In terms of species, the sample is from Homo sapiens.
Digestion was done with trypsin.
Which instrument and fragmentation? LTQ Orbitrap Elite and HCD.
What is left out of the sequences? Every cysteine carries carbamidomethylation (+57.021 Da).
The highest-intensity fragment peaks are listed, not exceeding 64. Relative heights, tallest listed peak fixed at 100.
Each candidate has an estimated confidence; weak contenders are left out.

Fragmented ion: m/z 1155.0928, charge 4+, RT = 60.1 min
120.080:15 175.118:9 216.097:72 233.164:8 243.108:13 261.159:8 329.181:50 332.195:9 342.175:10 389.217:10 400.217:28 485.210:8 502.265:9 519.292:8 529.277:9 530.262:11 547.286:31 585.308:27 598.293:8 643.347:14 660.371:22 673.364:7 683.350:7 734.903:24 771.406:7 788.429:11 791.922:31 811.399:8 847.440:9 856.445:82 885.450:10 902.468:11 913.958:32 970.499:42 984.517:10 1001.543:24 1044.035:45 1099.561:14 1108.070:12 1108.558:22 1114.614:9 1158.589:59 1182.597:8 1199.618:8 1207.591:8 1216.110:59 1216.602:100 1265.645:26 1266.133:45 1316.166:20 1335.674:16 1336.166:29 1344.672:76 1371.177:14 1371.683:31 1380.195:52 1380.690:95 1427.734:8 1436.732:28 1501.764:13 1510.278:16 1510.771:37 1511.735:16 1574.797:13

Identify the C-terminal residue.
Arginine, symbol R.

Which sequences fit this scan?
TNIAFLQNVLNNQQFLAGTVDTQFIDENPELFQLRPAQNR
Reliability: 99%

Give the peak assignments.
175.118 (y(1)); 585.308 (y(5)); 734.903 (y(12)++); 791.922 (y(13)++); 856.445 (y(14)++); 913.958 (y(15)++); 970.499 (y(16)++); 1044.035 (y(17)++); 1108.070 (y(18)++); 1158.589 (y(19)++); 1216.110 (y(20)++); 1265.645 (y(21)++); 1316.166 (y(22)++); 1344.672 (y(23)++); 1380.195 (y(24)++); 1436.732 (y(25)++); 1510.278 (y(26)++); 216.097 (b(2)); 329.181 (b(3)); 400.217 (b(4)); 547.286 (b(5)); 660.371 (b(6)); 788.429 (b(7)); 902.468 (b(8)); 1001.543 (b(9)); 1114.614 (b(10)); 847.440 (y(14)-H2O++); 1099.561 (y(18)-NH3++); 1207.591 (y(20)-NH3++); 1335.674 (y(23)-H2O++); 1336.166 (y(23)-NH3++); 1371.177 (y(24)-H2O++); 1371.683 (y(24)-NH3++); 1427.734 (y(25)-H2O++); 1501.764 (y(26)-NH3++); 529.277 (b(5)-H2O); 530.262 (b(5)-NH3); 643.347 (b(6)-NH3); 771.406 (b(7)-NH3); 885.450 (b(8)-NH3); 984.517 (b(9)-NH3); 519.292 (a(5)); 233.164 (FL-CO internal); 243.108 (QN internal); 261.159 (FL internal); 332.195 (IAF internal); 342.175 (QNV internal); 389.217 (FLQ internal); 485.210 (NNQQ internal); 120.080 (immonium F); 1216.602 (y(20)++ iso1); 1380.690 (y(24)++ iso1); 1510.771 (y(26)++ iso1)

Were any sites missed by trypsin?
The peptide contains none.